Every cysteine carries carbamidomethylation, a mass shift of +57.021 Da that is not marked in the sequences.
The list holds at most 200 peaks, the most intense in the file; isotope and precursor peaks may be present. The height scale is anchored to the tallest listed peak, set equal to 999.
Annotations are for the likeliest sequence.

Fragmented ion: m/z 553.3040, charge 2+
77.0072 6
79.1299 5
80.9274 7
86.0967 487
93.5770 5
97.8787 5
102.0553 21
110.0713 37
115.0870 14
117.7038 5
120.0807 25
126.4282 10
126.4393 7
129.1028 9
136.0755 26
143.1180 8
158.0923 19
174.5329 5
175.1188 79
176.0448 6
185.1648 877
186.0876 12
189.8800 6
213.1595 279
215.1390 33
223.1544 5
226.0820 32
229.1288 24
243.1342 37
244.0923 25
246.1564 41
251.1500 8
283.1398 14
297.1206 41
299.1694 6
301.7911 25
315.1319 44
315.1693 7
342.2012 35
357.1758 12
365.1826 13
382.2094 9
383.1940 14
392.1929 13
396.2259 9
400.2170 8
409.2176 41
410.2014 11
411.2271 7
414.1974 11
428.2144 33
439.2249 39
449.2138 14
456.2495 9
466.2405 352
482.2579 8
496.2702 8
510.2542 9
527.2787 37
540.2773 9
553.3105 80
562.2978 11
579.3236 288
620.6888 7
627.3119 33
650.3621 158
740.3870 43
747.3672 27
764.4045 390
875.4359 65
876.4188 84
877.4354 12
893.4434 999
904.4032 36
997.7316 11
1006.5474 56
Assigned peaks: [(175.1188, "y1"), (246.1564, "y2"), (409.2176, "y3"), (466.2405, "y4"), (579.3236, "y5"), (650.3621, "y6"), (764.4045, "y7"), (893.4434, "y8"), (213.1595, "b2"), (342.2012, "b3"), (456.2495, "b4"), (527.2787, "b5"), (158.0923, "y1-NH3"), (229.1288, "y2-NH3"), (392.1929, "y3-NH3"), (449.2138, "y4-NH3"), (562.2978, "y5-NH3"), (875.4359, "y8-H2O"), (876.4188, "y8-NH3"), (510.2542, "b5-NH3"), (185.1648, "a2"), (186.0876, "int. NA"), (215.1390, "int. IE-CO"), (226.0820, "int. EN-H2O"), (243.1342, "int. IE"), (244.0923, "int. EN"), (297.1206, "int. ENA-H2O"), (299.1694, "int. NAL"), (315.1319, "int. ENA"), (357.1758, "int. IEN"), (428.2144, "int. IENA"), (86.0967, "Imm-L/I"), (102.0553, "Imm-E"), (136.0755, "Imm-Y")]
Proposed peptide: VIENALGYAR
Conf.: 99%
PTMs: none
Molecular formula: C49H80N14O15
Precursor mass error: +0.6 ppm
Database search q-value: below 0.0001
Organism: Sordaria macrospora
Precursor neutral mass: 1104.593 Da
Peptide ends: one end was not made by the enzyme
Order not fixed by the main ion series: V1-I2

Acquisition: This one is from Sordaria macrospora. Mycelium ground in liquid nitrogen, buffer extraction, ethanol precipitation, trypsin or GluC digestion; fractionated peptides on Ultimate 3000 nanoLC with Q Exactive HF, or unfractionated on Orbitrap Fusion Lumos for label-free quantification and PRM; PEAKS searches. Experimental condition: strain: R19027 (wild type); genotype: wild type; genome: PRJNA391581; material: mycelium; time: 7 days; medium: BMM liquid medium; method: trypsin digestion, pH 8. Proteins were subjected to digestion with trypsin.